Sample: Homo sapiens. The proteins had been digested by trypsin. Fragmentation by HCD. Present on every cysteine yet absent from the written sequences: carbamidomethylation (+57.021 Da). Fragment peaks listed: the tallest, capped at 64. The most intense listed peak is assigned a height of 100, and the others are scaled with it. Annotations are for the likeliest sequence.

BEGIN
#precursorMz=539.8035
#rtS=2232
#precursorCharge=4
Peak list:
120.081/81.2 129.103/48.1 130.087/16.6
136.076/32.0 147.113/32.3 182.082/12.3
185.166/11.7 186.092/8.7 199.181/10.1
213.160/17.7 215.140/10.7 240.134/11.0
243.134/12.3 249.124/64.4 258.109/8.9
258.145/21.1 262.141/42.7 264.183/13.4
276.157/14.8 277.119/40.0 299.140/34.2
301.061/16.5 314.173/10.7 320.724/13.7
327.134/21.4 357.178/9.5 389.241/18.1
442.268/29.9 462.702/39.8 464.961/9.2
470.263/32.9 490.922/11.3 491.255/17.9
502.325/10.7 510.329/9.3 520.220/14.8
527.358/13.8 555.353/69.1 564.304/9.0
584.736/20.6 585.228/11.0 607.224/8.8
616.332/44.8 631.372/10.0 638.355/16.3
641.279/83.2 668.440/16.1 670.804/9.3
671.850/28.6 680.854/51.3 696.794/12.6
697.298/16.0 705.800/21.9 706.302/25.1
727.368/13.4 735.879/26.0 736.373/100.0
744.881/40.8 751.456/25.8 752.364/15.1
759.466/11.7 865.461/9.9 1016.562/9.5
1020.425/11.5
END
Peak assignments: {"129.103": "y1-H2O", "130.087": "y1-NH3", "147.113": "y1", "258.145": "y2-H2O", "276.157": "y2", "314.173": "int(EAL)", "389.241": "y3", "442.268": "b4", "502.325": "y4", "527.358": "a5", "555.353": "b5", "564.304": "y9-NH3²⁺", "616.332": "y10²⁺", "631.372": "y5", "668.440": "b6", "671.850": "y11-H2O²⁺", "680.854": "y11²⁺", "735.879": "y12-H2O²⁺", "736.373": "y12-NH3²⁺", "744.881": "y12²⁺", "759.466": "y6", "1016.562": "y8"}
Rank 1: IKEALIQQ(+0.98)SQEQKEILEK
Probability correct: 90%
Molecular formula: C94H162N24O33
Intensity explained: 41%
Bonds covered: 12 of 17
Source protein: Coiled-coil domain-containing protein 91 (CCDC91, Q7Z6B0)
Observed mass: 2155.185 Da